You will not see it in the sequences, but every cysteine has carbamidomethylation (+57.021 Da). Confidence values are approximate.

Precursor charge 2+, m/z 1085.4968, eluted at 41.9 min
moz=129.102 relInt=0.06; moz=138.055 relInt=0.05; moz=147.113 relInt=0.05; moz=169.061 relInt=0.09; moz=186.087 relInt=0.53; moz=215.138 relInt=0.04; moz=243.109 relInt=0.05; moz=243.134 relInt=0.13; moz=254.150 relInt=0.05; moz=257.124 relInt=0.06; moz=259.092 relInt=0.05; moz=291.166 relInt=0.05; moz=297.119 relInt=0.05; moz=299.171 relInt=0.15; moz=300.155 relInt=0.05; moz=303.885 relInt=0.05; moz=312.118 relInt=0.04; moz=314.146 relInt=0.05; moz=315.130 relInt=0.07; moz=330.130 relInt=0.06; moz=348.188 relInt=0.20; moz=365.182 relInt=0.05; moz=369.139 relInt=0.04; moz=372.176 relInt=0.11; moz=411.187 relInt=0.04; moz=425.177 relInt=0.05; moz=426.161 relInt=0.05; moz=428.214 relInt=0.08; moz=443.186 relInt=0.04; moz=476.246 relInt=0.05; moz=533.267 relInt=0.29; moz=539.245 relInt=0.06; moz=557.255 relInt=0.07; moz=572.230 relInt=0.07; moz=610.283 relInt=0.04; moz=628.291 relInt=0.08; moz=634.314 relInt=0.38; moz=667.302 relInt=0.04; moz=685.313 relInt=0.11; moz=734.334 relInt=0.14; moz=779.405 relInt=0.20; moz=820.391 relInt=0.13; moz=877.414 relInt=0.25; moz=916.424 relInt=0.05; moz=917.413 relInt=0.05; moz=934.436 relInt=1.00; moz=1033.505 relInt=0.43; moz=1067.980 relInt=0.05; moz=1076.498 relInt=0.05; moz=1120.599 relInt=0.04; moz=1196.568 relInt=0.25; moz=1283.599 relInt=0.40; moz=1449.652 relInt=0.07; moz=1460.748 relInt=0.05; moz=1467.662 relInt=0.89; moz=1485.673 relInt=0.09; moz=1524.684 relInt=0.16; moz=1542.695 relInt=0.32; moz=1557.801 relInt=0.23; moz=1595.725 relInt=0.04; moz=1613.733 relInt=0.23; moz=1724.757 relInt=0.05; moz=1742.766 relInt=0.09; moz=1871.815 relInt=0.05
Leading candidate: GQIEEAGW[+15.9949]SYVGGWTGQGGSK
Confidence: probable
Modified residues: oxidation on W8
Elemental formula: C95H136N26O33
Calculated mass: 2168.9763 Da
Error: +1.3 ppm
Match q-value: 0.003
Protein: ATP-dependent 6-phosphofructokinase, muscle type (PFKM, P08237)
Protein positions: 446-466
Species: Homo sapiens
Measured neutral mass: 2168.979 Da
Residues the ladder does not order: G1-Q2, G19-S20
Ions assigned:
moz=129.102 relInt=0.06 ann=y1-18; moz=138.055 relInt=0.05 ann=?; moz=147.113 relInt=0.05 ann=y1; moz=169.061 relInt=0.09 ann=b2-17; moz=186.087 relInt=0.53 ann=b2; moz=215.138 relInt=0.04 ann=int IE-28; moz=243.109 relInt=0.05 ann=int GQG; moz=243.134 relInt=0.13 ann=int IE; moz=254.150 relInt=0.05 ann=?; moz=257.124 relInt=0.06 ann=?; moz=259.092 relInt=0.05 ann=int EE; moz=291.166 relInt=0.05 ann=y3; moz=297.119 relInt=0.05 ann=?; moz=299.171 relInt=0.15 ann=b3; moz=300.155 relInt=0.05 ann=?; moz=303.885 relInt=0.05 ann=?; moz=312.118 relInt=0.04 ann=int EEA-18; moz=314.146 relInt=0.05 ann=?; moz=315.130 relInt=0.07 ann=?; moz=330.130 relInt=0.06 ann=int EEA; moz=348.188 relInt=0.20 ann=y4; moz=365.182 relInt=0.05 ann=?; moz=369.139 relInt=0.04 ann=?; moz=372.176 relInt=0.11 ann=int IEE; moz=411.187 relInt=0.04 ann=b4-17; moz=425.177 relInt=0.05 ann=?; moz=426.161 relInt=0.05 ann=?; moz=428.214 relInt=0.08 ann=b4; moz=443.186 relInt=0.04 ann=?; moz=476.246 relInt=0.05 ann=y5; moz=533.267 relInt=0.29 ann=y6; moz=539.245 relInt=0.06 ann=b5-18; moz=557.255 relInt=0.07 ann=b5; moz=572.230 relInt=0.07 ann=?; moz=610.283 relInt=0.04 ann=b6-18; moz=628.291 relInt=0.08 ann=b6; moz=634.314 relInt=0.38 ann=y7; moz=667.302 relInt=0.04 ann=b7-18; moz=685.313 relInt=0.11 ann=b7; moz=734.334 relInt=0.14 ann=y14-18^2+; moz=779.405 relInt=0.20 ann=?; moz=820.391 relInt=0.13 ann=y8; moz=877.414 relInt=0.25 ann=y9; moz=916.424 relInt=0.05 ann=y10-18; moz=917.413 relInt=0.05 ann=y10-17; moz=934.436 relInt=1.00 ann=y10; moz=1033.505 relInt=0.43 ann=y11; moz=1067.980 relInt=0.05 ann=?; moz=1076.498 relInt=0.05 ann=?; moz=1120.599 relInt=0.04 ann=?; moz=1196.568 relInt=0.25 ann=y12; moz=1283.599 relInt=0.40 ann=y13; moz=1449.652 relInt=0.07 ann=?; moz=1460.748 relInt=0.05 ann=?; moz=1467.662 relInt=0.89 ann=y14-18; moz=1485.673 relInt=0.09 ann=y14; moz=1524.684 relInt=0.16 ann=y15-18; moz=1542.695 relInt=0.32 ann=y15; moz=1557.801 relInt=0.23 ann=?; moz=1595.725 relInt=0.04 ann=y16-18; moz=1613.733 relInt=0.23 ann=y16; moz=1724.757 relInt=0.05 ann=y17-18; moz=1742.766 relInt=0.09 ann=y17; moz=1871.815 relInt=0.05 ann=y18

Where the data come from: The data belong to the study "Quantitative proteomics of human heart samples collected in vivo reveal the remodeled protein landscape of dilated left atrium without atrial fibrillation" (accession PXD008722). The analysed material came from Homo sapiens. The enzyme used for digestion was trypsin. Fragment spectra were generated by HCD and measured on Q Exactive.